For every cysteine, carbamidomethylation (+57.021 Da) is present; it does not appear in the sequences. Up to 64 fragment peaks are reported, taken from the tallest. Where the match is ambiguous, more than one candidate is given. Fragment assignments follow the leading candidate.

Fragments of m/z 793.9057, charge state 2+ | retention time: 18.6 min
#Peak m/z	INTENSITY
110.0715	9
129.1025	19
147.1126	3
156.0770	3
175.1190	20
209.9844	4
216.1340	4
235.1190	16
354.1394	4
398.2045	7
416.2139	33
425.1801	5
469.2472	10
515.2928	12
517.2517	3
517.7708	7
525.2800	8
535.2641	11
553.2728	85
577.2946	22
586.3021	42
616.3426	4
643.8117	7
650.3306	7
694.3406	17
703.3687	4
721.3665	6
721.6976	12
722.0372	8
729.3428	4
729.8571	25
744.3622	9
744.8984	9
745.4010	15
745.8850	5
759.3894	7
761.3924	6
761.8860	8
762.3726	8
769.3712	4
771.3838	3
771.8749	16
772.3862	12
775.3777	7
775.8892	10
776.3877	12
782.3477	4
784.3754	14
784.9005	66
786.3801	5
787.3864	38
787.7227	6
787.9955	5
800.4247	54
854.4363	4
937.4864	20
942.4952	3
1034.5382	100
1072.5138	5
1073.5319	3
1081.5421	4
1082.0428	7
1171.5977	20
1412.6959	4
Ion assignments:
175.1190	y1
515.2928	y5
616.3426	y6
703.3687	y7
800.4247	y8
937.4864	y9
469.2472	y9^2+
1034.5382	y10
517.7708	y10^2+
1171.5977	y11
586.3021	y11^2+
643.8117	y12^2+
694.3406	y13^2+
729.8571	y14^2+
416.2139	b4
553.2728	b5
650.3306	b6
787.3864	b7
1072.5138	b10
1412.6959	b14
577.2946	y11-H2O^2+
398.2045	b4-H2O
535.2641	b5-H2O
769.3712	b7-H2O
525.2800	a5
759.3894	a7
784.9005	p-H2O^2+
235.1190	int HP
354.1394	int TDH
425.1801	int ATDH
110.0715	imm(H)
Best hit: KATDHPHPSTPATAR, probability 0.99
PTMs: none
Theoretical neutral mass: 1585.7961 Da
Explained intensity: 74%
Taxon: Homo sapiens
Precursor neutral mass: 1585.797 Da
Residues the ladder does not order: P11-A14

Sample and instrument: The sample material stems from Homo sapiens. Experimental condition: material: cultured breast cancer cells. The protease used was trypsin. Ions fragmented via HCD.